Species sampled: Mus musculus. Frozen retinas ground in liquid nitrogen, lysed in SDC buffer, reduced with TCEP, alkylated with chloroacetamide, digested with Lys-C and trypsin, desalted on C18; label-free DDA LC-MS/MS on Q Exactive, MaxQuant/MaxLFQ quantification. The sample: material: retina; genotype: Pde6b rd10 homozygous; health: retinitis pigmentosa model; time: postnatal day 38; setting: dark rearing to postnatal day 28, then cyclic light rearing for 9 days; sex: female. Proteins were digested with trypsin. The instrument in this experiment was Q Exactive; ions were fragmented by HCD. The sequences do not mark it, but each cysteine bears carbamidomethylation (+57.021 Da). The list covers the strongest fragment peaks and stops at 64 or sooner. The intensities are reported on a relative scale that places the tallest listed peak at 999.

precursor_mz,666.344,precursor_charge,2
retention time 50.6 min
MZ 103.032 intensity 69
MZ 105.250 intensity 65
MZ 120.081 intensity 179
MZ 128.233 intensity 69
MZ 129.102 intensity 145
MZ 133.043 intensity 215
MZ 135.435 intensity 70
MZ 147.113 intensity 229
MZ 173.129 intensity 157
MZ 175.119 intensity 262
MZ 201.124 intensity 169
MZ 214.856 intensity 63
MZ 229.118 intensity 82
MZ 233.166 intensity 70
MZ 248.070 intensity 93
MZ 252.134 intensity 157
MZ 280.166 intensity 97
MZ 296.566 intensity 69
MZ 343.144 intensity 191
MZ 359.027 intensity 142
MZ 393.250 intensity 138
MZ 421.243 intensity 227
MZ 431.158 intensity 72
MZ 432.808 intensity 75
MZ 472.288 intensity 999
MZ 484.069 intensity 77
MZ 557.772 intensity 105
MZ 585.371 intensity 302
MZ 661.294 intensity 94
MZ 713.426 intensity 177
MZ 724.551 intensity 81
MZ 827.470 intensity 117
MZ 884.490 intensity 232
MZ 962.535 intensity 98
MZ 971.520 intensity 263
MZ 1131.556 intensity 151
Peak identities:
* 175.119 = y1
* 472.288 = y4
* 585.371 = y5
* 713.426 = y6
* 827.470 = y7
* 884.490 = y8
* 971.520 = y9
* 1131.556 = y10
* 201.124 = b2
* 557.772 = y10-NH3++
* 343.144 = b3-H2O
* 173.129 = a2
* 248.070 = int(SC)
* 133.043 = imm(C(cam))
Shortlist:
  ISCSGNQLPTVR [99%]
Formula: C54H94N18O19S
Source protein: Collagen alpha-3(VI) chain (Col6a3, E9PWQ3)
Protein positions: 1872-1883
Precursor neutral mass: 1330.673 Da
Order not shown by the fragments: I1-S2, P9-V11